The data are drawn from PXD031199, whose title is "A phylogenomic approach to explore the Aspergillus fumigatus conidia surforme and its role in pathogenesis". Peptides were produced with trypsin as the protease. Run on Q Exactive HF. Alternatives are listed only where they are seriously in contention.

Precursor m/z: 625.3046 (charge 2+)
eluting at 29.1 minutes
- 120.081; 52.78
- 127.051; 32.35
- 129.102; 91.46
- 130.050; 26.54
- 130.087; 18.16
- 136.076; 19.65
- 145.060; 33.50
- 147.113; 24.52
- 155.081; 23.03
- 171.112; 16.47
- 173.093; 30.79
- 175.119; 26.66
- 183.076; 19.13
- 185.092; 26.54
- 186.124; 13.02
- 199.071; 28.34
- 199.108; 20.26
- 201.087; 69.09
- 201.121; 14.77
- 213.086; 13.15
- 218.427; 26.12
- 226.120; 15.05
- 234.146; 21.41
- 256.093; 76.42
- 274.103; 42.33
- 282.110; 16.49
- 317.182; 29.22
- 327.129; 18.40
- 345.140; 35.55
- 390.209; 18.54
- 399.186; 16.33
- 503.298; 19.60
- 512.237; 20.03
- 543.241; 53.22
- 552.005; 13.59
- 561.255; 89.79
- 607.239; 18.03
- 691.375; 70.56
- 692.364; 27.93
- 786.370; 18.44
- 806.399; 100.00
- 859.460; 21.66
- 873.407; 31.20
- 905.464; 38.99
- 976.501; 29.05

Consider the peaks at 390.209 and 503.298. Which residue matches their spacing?
Taking the difference yields 113.089, in agreement with leucine or isoleucine (L/I), residue mass 113.084.

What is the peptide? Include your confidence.
GSEAVDSTLGRAS [99%]

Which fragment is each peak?
y(8) = 806.399; b(3)-H2O = 256.093; y(7) = 691.375; b(3) = 274.103; y(9) = 905.464; b(4) = 345.140; b(2) = 145.060; b(2)-H2O = 127.051; y(10) = 976.501; y(5) = 503.298; y(4) = 390.209; b(4)-H2O = 327.129

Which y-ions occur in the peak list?
y4, y5, y7, y8, y9 and y10.

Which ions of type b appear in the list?
b2, b3 and b4.

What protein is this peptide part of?
Uncharacterized protein (ALT_0100, A0AAN4PAF7, Aspergillus lentulus), residues 327 to 339; it is shared, with other genes numbering 2.